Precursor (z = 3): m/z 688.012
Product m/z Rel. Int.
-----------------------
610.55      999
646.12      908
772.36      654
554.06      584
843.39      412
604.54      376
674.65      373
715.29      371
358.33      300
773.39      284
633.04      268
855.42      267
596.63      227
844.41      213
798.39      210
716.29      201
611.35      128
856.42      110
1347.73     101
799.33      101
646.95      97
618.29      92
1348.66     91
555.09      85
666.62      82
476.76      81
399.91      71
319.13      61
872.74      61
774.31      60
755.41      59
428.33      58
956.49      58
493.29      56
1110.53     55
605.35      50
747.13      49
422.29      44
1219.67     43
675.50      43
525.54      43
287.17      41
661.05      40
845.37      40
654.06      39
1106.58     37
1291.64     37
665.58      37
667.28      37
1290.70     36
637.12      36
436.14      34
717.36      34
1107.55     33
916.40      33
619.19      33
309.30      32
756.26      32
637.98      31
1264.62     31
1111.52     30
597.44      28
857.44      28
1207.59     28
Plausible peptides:
- (+229.16)-GPP(+15.99)GP(+15.99)MGPPGLAGPP(+15.99)GESGR (confidence 0.30)
- (+229.16)-GP(+15.99)P(+15.99)GPMGPPGLAGPP(+15.99)GESGR (confidence 0.25)
- (+229.16)-GPP(+15.99)GPM(+15.99)GPPGLAGPP(+15.99)GESGR (confidence 0.15)
The peaks do not settle the modification site.
Measured neutral mass: 2061.014 Da
Assigned peaks (best match): 610.55: b11++; 646.12: b12++; 772.36: y8; 554.06: b10++; 843.39: y9; 604.54: y13++; 674.65: b13++; 715.29: y7; 358.33: y7++; 773.39: y8 13C; 633.04: y14++; 855.42: b7; 844.41: y9 13C; 798.39: b6; 716.29: y7 13C; 856.42: b7 13C; 1347.73: b13; 799.33: b6 13C; 618.29: y6; 1348.66: b13 13C; 476.76: b8++; 319.13: y3; 956.49: y10; 1110.53: y12; 422.29: y9++; 1219.67: b11; 287.17: b1; 1106.58: b10; 667.28: b5; 1290.70: b12; 619.19: y6 13C; 1264.62: y14; 1111.52: y12 13C; 1207.59: y13

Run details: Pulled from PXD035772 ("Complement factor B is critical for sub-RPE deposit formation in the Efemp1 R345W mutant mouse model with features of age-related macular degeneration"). This one is from Mus musculus. Digestion enzyme: trypsin. Instrument and fragmentation method: Orbitrap Fusion Lumos, CID. Fragment tolerance: 0.5 m/z.